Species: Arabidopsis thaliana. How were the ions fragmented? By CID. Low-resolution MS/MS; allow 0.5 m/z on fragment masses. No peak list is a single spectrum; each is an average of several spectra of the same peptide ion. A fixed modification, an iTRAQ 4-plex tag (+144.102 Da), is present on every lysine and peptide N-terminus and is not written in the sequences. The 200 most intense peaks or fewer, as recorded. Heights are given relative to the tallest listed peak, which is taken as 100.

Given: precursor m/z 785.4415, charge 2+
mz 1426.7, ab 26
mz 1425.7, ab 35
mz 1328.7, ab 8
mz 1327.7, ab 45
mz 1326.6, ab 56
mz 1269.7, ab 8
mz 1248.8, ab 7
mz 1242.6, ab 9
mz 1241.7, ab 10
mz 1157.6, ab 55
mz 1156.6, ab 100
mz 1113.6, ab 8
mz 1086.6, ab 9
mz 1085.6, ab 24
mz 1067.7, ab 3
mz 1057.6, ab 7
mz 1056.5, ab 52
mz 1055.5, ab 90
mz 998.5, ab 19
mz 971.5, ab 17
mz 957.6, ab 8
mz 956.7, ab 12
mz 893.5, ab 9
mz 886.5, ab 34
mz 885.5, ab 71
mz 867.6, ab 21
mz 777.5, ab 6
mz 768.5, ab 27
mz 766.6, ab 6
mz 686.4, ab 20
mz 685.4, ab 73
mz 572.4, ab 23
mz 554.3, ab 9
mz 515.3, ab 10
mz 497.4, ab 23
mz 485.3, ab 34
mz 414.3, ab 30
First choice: VGLTGLTVAEYFR
P(correct): 0.99
Elemental formula: C70[13C]3H116N17[15N]O20; Calculated mass: 1568.8684 Da; Share of listed intensity explained: 84%
Peak identities: 485.3 (y_3); 885.5 (y_7); 998.5 (y_8); 1055.5 (y_9); 1156.6 (y_10); 1269.7 (y_11); 1326.6 (y_12); 414.3 (b_3); 515.3 (b_4); 572.4 (b_5); 956.7 (b_9); 1085.6 (b_10); 1248.8 (b_11); 497.4 (b_4-H2O); 554.3 (b_5-H2O); 768.5 (b_7-H2O); 867.6 (b_8-H2O); 1067.7 (b_10-H2O); 685.4 (b_6 or y_5); 886.5 (y_7 M+1); 957.6 (b_9 M+1); 1056.5 (y_9 M+1); 1086.6 (b_10 M+1); 1157.6 (y_10 M+1); 1327.7 (y_12 M+1)